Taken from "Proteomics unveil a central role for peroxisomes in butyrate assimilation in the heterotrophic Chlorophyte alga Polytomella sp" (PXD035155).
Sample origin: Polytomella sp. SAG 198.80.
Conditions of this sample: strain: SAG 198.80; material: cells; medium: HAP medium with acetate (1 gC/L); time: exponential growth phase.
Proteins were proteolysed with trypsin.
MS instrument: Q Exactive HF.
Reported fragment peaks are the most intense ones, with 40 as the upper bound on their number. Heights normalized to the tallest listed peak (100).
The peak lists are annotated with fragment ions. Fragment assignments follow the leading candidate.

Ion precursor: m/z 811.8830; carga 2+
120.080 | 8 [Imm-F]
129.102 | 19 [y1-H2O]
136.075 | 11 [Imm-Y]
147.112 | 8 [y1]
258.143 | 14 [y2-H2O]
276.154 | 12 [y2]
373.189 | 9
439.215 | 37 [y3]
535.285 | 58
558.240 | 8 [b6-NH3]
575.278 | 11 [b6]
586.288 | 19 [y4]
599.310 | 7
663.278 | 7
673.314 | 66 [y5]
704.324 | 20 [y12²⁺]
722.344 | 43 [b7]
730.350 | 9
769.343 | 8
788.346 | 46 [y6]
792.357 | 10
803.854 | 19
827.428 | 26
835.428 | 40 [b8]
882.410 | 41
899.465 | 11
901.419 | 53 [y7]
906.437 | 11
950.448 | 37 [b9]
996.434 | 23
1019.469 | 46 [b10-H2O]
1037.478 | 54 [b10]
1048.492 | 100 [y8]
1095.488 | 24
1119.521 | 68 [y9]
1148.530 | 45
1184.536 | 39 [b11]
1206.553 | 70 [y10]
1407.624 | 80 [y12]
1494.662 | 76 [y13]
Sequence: KSSNSAFLDSFYEK - firm
Calculated monoisotopic mass: 1621.7624 Da; Matched intensity: 76%; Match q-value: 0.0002; Protein match: NADH dehydrogenase [ubiquinone] 1 alpha subcomplex subunit 6 (PPAR00522_LOCUS435, A0A7S0UM40)